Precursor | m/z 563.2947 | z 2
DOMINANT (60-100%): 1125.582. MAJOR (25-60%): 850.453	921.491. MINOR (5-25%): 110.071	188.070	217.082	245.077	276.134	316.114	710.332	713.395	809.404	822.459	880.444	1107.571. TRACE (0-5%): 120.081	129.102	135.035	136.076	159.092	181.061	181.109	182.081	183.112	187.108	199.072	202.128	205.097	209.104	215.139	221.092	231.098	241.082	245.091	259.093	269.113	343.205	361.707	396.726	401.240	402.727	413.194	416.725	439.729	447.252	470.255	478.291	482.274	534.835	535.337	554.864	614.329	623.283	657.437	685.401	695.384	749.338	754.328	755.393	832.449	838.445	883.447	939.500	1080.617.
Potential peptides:
1. ELQRSVHAW: confident, 99%
Precursor mass error: +1.9 ppm; Bonds covered: 6 of 8; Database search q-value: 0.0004; Protein's organism: Homo sapiens; Residues whose order the peaks leave open: E1-L2, R4-S5
Interpreted peaks: 1125.58 parent, 850.45 b7, 921.49 b8, 713.40 b6, 822.46 a7, 276.13 y2, 110.07 immonium H, 685.40 a6, 205.10 y1, 695.38 b6-H2O, 416.73 b7-H2O^2, 159.09 immonium W, 215.14 a2, 413.19 y3, 832.45 b7-H2O, 614.33 b5, 883.45 y7, 755.39 y6

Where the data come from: In terms of species, the sample is from Homo sapiens. Conditions of this sample: material: primary tumor tissue (large intestine); clinical group: colorectal adenocarcinoma; extract: HLA class I peptides (W6/32 immunoprecipitation). Digestion: none; peptides measured without protease treatment. Instrument used: Orbitrap Ascend.